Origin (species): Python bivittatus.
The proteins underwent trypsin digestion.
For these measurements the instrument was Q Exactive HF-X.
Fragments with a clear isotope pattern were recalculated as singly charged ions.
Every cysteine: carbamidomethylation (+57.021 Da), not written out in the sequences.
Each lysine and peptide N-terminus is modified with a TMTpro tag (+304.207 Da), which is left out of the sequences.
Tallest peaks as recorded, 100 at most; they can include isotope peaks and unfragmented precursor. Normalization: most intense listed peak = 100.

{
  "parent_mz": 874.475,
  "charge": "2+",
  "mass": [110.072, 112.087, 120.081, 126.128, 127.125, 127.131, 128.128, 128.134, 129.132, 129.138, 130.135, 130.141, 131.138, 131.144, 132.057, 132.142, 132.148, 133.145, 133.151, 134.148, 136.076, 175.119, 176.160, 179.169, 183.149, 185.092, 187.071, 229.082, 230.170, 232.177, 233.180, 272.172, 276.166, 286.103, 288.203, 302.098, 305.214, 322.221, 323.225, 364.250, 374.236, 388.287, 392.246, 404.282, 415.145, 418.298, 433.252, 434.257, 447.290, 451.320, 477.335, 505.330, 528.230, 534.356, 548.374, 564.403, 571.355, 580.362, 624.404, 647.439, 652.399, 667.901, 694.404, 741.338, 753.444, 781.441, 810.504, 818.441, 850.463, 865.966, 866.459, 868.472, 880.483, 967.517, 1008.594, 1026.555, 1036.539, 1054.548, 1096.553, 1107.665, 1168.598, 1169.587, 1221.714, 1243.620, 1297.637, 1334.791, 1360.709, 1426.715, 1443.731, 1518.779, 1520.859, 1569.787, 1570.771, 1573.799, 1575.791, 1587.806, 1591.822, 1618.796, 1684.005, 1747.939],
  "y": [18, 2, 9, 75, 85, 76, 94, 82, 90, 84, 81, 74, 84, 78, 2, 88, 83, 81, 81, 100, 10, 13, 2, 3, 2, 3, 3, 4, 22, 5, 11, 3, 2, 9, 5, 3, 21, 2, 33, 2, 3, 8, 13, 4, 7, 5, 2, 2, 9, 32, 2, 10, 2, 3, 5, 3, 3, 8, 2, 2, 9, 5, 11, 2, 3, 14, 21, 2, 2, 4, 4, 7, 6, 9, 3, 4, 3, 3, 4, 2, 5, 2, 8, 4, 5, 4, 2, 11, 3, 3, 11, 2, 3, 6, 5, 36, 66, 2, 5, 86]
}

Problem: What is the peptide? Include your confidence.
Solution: SLFESWNEK (firm, 99%)

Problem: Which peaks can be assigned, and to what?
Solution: 120.08 imm(F), 126.13 reporter, 127.13 reporter, 127.13 reporter, 128.13 reporter, 128.13 reporter, 129.13 reporter, 129.14 reporter, 130.14 reporter, 130.14 reporter, 131.14 reporter, 131.14 reporter, 132.14 reporter, 132.15 reporter, 133.15 reporter, 133.15 reporter, 134.15 reporter, 305.21 intact tag, 364.25 a1, 392.25 b1, 451.32 y1, 477.34 a2, 505.33 b2, 580.36 y2, 624.40 a3, 652.40 b3, 694.40 y3, 753.44 a4, 781.44 b4, 850.46 b5-H2O, 865.97 precursor-NH3++, 868.47 b5, 880.48 y4, 967.52 y5, 1026.56 a6, 1036.54 b6-H2O, 1054.55 b6, 1096.55 y6, 1168.60 b7, 1243.62 y7, 1297.64 b8, 1747.94 precursor

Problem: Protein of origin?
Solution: Glutamate carboxypeptidase 2 (LOC103055697, A0A9F2WI72), residues 496 to 504.